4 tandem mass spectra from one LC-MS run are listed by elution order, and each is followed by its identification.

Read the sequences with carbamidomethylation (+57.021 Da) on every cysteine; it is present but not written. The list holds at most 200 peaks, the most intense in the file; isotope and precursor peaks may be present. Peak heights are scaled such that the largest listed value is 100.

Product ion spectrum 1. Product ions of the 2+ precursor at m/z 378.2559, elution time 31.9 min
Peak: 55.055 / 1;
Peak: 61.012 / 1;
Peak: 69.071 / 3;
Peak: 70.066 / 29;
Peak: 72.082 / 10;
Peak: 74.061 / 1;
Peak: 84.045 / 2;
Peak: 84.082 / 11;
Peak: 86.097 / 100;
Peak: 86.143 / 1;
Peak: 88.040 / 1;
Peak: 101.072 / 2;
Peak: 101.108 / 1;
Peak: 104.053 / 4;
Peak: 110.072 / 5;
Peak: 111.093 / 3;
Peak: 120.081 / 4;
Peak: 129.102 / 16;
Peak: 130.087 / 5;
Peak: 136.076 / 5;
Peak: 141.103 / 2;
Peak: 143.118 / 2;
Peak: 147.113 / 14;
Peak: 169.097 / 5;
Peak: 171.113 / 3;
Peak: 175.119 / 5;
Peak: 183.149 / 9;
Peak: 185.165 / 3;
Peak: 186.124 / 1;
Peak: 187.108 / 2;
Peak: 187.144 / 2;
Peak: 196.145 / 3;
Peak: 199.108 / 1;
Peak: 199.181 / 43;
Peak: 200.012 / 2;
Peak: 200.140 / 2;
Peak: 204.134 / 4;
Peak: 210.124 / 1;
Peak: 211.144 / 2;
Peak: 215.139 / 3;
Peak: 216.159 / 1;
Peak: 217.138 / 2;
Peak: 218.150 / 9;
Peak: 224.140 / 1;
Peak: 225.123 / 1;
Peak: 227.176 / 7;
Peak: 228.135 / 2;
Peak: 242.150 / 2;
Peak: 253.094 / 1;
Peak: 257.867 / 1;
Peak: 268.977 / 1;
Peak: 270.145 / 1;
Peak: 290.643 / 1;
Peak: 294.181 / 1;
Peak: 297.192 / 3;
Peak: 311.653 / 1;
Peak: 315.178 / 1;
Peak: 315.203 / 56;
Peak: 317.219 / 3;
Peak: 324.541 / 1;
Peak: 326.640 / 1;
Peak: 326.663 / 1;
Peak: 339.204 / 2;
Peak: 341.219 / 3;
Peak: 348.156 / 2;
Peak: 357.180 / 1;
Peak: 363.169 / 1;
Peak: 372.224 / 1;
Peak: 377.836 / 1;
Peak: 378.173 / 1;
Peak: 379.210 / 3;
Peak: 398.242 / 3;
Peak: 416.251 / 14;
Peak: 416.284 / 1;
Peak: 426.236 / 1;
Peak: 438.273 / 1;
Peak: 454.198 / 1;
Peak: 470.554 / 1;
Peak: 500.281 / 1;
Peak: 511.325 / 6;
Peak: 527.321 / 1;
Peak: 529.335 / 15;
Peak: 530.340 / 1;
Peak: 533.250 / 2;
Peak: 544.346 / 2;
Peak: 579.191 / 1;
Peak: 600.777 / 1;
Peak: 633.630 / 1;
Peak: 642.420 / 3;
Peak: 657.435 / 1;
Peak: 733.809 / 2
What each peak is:
mz,ion
147.11,y_1
218.15,y_2
315.20,y_3
416.25,y_4
529.34,y_5
642.42,y_6
227.18,b_2
129.10,y_1-H2O
130.09,y_1-NH3
200.14,y_2-H2O
297.19,y_3-H2O
398.24,y_4-H2O
511.33,y_5-H2O
199.18,a_2
141.10,int PA-CO
169.10,int PA
171.11,int TP-CO
187.14,int IT-CO
199.11,int TP
215.14,int IT
270.15,int TPA
70.07,imm(P)
74.06,imm(T)
84.08,imm(K-NH3)
86.10,imm(L/I)
101.11,imm(K)
530.34,y_5 iso1
Best candidate: LIITPAK
Probability: 99%
Mods: none
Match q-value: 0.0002
Measured neutral mass: 754.497 Da
Order not fixed by the main ion series: none

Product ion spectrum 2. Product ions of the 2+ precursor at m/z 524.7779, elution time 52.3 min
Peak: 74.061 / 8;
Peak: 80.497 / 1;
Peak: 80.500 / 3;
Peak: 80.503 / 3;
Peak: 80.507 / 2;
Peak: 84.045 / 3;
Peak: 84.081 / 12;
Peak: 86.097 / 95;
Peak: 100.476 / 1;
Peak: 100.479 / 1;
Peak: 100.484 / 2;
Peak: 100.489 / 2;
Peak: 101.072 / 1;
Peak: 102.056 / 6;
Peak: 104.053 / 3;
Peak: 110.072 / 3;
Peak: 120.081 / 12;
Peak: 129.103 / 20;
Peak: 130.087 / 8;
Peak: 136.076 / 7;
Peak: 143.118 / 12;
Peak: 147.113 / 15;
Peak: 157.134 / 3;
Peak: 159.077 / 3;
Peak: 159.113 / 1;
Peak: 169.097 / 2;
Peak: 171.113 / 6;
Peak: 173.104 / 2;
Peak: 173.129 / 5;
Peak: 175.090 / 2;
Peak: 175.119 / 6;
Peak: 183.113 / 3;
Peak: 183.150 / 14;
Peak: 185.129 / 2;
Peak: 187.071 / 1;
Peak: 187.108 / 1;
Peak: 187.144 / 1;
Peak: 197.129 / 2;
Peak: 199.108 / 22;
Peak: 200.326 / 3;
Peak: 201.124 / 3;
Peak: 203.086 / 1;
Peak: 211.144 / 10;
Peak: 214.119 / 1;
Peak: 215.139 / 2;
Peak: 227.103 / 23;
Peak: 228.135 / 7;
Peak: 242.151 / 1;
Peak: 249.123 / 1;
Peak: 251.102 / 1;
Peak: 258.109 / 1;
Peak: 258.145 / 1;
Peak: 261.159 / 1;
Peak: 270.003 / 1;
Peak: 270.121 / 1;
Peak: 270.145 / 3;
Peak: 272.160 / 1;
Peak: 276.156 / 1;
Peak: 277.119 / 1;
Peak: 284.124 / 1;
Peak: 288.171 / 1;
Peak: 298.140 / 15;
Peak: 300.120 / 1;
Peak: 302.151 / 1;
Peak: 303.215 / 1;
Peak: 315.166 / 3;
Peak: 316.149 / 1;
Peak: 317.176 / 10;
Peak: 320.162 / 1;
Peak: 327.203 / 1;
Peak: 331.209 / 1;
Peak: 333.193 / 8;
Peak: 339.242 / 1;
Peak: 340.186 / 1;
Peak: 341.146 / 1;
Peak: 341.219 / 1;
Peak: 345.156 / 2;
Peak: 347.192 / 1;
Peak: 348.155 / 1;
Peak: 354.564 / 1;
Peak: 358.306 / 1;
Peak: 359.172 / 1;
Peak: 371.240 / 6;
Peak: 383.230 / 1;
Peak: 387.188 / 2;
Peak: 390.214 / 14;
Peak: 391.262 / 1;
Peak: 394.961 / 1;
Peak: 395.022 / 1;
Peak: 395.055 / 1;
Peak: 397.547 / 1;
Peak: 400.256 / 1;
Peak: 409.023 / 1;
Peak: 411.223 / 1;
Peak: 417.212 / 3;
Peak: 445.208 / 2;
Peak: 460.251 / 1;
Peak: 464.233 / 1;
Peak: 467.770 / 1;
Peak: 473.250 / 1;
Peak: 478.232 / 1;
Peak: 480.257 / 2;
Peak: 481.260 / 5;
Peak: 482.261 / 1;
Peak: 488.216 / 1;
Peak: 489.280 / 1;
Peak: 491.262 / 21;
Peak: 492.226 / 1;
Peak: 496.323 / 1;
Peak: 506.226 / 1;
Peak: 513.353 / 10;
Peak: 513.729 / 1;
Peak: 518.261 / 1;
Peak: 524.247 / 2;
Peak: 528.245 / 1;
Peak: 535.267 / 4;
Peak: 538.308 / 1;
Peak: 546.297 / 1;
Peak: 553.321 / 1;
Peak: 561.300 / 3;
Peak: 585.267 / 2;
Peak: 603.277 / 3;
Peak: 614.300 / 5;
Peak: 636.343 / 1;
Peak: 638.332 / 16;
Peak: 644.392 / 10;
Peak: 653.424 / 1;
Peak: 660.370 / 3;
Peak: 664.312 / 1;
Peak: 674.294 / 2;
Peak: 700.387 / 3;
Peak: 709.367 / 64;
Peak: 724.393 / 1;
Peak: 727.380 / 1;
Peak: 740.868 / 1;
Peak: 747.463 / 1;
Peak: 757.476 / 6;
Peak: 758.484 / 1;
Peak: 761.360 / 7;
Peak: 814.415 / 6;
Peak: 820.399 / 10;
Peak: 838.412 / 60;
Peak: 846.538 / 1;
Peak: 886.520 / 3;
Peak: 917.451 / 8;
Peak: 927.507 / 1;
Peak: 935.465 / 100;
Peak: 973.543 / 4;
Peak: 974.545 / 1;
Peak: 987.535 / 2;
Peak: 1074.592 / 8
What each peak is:
mz,ion
147.11,y_1
333.19,y_2
390.21,y_3
491.26,y_4
638.33,y_5
709.37,y_6
838.41,y_7
935.47,y_8
211.14,b_2
340.19,b_3
411.22,b_4
129.10,y_1-H2O
130.09,y_1-NH3
473.25,y_4-H2O
820.40,y_7-H2O
917.45,y_8-H2O
183.15,a_2
383.23,a_4
159.08,int TG
199.11,int PE-CO
227.10,int PE
249.12,int FT
298.14,int PEA
302.15,int AFT-H2O
320.16,int AFT
345.16,int TGW
348.16,int EAF
445.21,int PEAF
492.23,int FTGW
603.28,int PEAFTG
74.06,imm(T)
84.05,imm(E-H2O)
84.08,imm(K-NH3)
86.10,imm(L/I)
102.06,imm(E)
120.08,imm(F)
Best candidate: LPEAFTGWK
Probability: 99%
Mods: none
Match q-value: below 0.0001
Measured neutral mass: 1047.541 Da
Order not fixed by the main ion series: none
Likely interfering peptide: AVINVTSEIMPLKR/3 at m/z 524.31, with b_2 171.11, y_1 175.12, y_2 303.22, y_4 513.35, y_5 644.39, y_6 757.48, y_7 886.52, y_9 1074.59

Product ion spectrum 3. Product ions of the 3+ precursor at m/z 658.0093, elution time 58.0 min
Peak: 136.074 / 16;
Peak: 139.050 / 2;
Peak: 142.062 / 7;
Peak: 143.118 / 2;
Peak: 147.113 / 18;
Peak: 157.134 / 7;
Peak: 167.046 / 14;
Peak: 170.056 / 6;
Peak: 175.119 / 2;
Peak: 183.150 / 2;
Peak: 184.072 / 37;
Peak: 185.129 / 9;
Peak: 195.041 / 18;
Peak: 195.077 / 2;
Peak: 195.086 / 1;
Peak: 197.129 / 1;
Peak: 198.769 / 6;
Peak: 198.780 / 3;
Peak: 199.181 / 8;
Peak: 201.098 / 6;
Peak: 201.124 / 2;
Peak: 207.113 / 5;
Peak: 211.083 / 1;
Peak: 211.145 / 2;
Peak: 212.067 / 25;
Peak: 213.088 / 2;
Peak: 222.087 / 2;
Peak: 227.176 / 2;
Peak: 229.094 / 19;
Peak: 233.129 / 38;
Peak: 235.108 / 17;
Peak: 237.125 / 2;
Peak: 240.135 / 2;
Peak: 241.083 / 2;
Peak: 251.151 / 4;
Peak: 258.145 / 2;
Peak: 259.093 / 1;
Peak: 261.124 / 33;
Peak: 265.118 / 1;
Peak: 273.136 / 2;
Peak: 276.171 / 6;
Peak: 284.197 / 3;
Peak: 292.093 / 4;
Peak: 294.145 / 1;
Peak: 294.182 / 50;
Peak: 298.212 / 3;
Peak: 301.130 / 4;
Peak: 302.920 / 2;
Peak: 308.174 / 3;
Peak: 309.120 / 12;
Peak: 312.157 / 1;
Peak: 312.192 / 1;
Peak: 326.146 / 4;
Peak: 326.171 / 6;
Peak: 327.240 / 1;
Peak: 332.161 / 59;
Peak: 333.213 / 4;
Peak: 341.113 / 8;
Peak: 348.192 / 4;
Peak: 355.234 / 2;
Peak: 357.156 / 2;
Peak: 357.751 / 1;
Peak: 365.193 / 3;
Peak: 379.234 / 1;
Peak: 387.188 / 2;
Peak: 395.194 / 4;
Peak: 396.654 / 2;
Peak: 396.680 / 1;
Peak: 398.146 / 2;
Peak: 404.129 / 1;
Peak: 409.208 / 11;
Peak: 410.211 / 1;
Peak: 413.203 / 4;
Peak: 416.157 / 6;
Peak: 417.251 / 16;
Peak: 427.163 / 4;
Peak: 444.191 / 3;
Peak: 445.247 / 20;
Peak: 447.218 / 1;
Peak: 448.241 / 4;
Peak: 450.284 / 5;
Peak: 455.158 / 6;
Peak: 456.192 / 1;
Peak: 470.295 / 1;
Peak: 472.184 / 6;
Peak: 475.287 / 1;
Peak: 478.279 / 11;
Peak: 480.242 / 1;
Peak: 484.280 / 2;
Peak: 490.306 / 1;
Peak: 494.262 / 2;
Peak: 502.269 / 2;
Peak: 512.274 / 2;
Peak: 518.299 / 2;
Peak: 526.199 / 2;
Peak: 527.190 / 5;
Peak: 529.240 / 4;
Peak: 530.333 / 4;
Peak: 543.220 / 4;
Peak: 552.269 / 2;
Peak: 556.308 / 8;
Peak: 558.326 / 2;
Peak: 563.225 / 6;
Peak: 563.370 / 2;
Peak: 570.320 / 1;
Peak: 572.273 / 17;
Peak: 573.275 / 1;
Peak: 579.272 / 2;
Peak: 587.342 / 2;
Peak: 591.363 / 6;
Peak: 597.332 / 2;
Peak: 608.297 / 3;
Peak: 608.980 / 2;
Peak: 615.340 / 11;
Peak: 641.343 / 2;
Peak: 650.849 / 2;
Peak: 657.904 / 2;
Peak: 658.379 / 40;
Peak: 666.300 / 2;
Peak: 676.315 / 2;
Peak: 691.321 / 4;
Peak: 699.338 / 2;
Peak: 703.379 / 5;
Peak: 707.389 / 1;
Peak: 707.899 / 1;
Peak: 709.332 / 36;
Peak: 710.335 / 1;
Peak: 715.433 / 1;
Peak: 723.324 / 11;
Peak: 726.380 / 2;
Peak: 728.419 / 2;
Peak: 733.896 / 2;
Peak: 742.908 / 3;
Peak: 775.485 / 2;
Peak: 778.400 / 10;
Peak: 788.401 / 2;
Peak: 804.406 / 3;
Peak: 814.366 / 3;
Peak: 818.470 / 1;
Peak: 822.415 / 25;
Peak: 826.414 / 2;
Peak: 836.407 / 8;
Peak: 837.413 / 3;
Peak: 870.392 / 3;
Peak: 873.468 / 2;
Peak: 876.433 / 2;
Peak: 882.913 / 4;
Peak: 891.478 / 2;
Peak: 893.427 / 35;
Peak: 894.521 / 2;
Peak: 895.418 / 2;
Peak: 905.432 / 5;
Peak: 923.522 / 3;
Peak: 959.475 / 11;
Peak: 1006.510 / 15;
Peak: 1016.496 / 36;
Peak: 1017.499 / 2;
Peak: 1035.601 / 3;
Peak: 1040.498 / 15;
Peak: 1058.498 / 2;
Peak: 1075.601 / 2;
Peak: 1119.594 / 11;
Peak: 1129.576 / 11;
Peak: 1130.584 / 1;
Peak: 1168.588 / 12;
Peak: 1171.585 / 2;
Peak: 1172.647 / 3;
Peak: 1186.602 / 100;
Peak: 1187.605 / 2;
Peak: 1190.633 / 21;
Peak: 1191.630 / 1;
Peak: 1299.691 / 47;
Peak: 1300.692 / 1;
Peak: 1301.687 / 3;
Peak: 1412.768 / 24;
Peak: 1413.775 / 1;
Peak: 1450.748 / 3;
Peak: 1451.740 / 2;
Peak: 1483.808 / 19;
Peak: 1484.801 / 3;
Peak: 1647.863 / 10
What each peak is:
mz,ion
147.11,y_1
294.18,y_2
409.21,y_3
572.27,y_4
709.33,y_5
822.42,y_6
959.48,y_7
480.24,y_7^2
1016.50,y_8
1129.58,y_9
1186.60,y_10
1299.69,y_11
1412.77,y_12
1483.81,y_13
229.09,b_2
326.15,b_3
276.17,y_2-H2O
691.32,y_5-H2O
804.41,y_6-H2O
1168.59,y_10-H2O
641.34,y_11-H2O^2
733.90,y_13-NH3^2
211.08,b_2-H2O
212.07,b_2-NH3
309.12,b_3-NH3
472.18,b_4-NH3
543.22,b_5-NH3
826.41,b_8-NH3
201.10,a_2
157.13,int AL-CO
185.13,int AL
195.09,int GH
199.18,int LI-CO
207.11,int YA-CO
227.18,int LI
233.13,int PY-CO
235.11,int YA
251.15,int HL
261.12,int PY
273.14,int HY-CO
284.20,int LIG
298.21,int ALI
301.13,int HY
308.17,int LGH
332.16,int PYA
348.19,int YAL
355.23,int ALIG
365.19,int GLGH
416.16,int HYD
445.25,int PYAL
529.24,int LHYD
558.33,int PYALI
563.23,int HYDF
136.07,imm(Y)
410.21,y_3 iso1
573.28,y_4 iso1
710.34,y_5 iso1
1017.50,y_8 iso1
1130.58,y_9 iso1
1187.61,y_10 iso1
1300.69,y_11 iso1
1413.78,y_12 iso1
1484.80,y_13 iso1
Best candidate: NNPYALIGLGHLHYDFK
Probability: 99%
Mods: none
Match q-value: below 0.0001
Measured neutral mass: 1971.006 Da
Order not fixed by the main ion series: none

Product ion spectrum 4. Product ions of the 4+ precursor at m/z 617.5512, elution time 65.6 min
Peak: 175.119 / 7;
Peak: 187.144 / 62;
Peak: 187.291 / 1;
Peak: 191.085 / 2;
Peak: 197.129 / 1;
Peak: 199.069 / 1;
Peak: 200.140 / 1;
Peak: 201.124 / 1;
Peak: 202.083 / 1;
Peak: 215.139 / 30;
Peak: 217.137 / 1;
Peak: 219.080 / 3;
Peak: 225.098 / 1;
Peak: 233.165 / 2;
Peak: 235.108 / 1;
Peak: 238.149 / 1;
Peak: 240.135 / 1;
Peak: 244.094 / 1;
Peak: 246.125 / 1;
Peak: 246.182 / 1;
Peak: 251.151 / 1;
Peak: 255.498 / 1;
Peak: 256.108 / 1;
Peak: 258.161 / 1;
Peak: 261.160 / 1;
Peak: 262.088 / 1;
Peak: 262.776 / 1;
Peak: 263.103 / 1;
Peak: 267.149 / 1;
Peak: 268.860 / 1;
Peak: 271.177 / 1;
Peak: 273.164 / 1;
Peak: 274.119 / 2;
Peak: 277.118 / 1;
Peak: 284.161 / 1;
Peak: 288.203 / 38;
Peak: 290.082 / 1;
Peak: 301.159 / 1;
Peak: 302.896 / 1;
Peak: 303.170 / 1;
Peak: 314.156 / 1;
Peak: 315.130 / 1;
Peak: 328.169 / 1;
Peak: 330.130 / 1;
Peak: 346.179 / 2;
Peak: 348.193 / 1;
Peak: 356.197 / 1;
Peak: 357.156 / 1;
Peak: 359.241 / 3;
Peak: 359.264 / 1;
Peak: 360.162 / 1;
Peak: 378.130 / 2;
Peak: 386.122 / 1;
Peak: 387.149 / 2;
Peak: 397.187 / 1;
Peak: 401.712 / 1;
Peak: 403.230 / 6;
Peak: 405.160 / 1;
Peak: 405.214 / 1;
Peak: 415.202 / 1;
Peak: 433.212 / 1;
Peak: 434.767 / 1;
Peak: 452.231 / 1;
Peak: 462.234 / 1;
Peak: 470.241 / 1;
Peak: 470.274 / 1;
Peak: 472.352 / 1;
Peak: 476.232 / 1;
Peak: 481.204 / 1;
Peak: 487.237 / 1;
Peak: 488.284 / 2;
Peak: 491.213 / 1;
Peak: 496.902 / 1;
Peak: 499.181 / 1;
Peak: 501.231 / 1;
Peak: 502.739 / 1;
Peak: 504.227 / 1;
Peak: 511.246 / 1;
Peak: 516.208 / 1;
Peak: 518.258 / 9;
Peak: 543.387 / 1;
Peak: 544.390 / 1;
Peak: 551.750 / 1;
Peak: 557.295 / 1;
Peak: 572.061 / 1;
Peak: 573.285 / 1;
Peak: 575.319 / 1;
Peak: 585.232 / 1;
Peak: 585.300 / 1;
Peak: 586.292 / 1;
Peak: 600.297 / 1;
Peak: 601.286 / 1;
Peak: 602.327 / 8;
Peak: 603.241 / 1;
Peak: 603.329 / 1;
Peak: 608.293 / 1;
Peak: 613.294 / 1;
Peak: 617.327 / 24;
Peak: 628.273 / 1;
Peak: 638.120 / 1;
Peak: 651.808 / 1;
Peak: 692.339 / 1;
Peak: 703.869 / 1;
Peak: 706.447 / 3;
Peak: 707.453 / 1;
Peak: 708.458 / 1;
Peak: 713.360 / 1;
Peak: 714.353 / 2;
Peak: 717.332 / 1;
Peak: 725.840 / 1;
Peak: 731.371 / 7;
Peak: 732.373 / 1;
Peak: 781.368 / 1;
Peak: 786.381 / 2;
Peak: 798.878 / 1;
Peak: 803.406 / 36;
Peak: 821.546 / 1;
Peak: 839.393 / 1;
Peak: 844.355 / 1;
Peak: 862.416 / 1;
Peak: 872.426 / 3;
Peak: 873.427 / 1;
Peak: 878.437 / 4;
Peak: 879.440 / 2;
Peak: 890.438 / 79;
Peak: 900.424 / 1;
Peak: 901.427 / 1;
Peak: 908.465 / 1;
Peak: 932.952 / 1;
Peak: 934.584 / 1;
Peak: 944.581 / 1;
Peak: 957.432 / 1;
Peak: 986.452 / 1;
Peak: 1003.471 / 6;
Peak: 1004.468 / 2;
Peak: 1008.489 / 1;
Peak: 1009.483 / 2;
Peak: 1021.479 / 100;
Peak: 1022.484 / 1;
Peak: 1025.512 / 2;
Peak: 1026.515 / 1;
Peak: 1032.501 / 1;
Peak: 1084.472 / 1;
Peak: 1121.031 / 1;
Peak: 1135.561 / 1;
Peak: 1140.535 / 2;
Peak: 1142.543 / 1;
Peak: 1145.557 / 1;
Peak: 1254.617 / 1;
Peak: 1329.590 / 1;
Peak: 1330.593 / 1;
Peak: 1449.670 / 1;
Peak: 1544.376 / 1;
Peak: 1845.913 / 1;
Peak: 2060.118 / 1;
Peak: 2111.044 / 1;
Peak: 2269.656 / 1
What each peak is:
mz,ion
175.12,y_1
288.20,y_2
359.24,y_3
488.28,y_4
602.33,y_5
731.37,y_6
878.44,y_7
1025.51,y_8
1140.54,y_9
261.16,b_2
491.21,b_4
957.43,b_8
271.18,y_2-NH3
470.27,y_4-H2O
585.30,y_5-NH3
713.36,y_6-H2O
1008.49,y_8-NH3
586.29,b_5-H2O
786.38,b_13-H2O^2
233.17,a_2
348.19,a_3
613.29,precursor-NH3^4
603.33,y_5 iso1
732.37,y_6 iso1
879.44,y_7 iso1
1026.52,y_8 iso1
Best candidate: IFDDLHSEKELDFFENEALR
Probability: 90%
Mods: none
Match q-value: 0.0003
Measured neutral mass: 2466.176 Da
Order not fixed by the main ion series: I1-F2, L5-E8, K9-L11
Likely interfering peptide: TLMSWVDDIR/2 at m/z 618.31, with b_2 215.14, b_3 346.18, y_3 403.23, b_4 433.21, y_4 518.26, y_5 617.33, y_6 803.41, y_7 890.44, y_8 1021.48

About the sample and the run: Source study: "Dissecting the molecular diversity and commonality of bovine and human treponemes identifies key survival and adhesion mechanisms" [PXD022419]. The sample: organism: Treponema phagedenis; material: cell pellet. The proteins had been digested by trypsin. Tandem mass spectra were obtained on Q Exactive.